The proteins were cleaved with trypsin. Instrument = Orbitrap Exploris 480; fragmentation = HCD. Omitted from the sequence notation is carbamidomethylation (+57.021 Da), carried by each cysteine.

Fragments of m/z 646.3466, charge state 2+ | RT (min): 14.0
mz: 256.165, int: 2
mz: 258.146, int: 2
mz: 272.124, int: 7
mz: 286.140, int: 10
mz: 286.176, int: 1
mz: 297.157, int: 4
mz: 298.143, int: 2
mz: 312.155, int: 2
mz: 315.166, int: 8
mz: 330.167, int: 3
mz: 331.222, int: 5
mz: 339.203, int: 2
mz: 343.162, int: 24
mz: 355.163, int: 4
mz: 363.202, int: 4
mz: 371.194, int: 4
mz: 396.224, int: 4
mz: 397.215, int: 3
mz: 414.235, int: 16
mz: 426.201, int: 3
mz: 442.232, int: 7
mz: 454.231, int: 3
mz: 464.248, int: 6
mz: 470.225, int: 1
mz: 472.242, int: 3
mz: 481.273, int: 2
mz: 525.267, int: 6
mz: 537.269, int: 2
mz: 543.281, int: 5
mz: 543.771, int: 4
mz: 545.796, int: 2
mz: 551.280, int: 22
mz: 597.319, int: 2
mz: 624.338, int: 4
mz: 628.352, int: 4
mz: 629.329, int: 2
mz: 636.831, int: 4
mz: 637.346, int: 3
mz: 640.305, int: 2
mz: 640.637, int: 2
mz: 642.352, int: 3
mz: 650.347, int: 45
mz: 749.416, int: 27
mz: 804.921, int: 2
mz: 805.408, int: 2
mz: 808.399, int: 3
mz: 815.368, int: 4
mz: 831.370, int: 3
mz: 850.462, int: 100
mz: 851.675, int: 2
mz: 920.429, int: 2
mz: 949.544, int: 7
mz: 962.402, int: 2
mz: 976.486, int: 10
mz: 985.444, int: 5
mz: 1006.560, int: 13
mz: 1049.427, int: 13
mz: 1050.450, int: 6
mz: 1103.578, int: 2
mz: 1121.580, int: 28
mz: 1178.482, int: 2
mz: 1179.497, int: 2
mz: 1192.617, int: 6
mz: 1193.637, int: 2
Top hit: VADGVTVVSTSTR
Probability: 99%
Molecular formula: C53H94N16O21; Monoisotopic mass: 1290.6779 Da; Error: +0.5 ppm; Order not fixed by the main ion series: S11-R13
Peak assignments: 363.202 -> y3 | 464.248 -> y4 | 551.280 -> y5 | 650.347 -> y6 | 749.416 -> y7 | 850.462 -> y8 | 949.544 -> y9 | 1006.560 -> y10 | 1121.580 -> y11 | 1192.617 -> y12 | 286.140 -> b3 | 343.162 -> b4 | 442.232 -> b5 | 543.281 -> b6 | 642.352 -> b7 | 1103.578 -> y11-H2O | 525.267 -> b6-H2O | 624.338 -> b7-H2O | 258.146 -> a3 | 315.166 -> a4 | 414.235 -> a5 | 637.346 -> precursor-H2O++ | 272.124 -> int DGV | 286.176 -> int VVS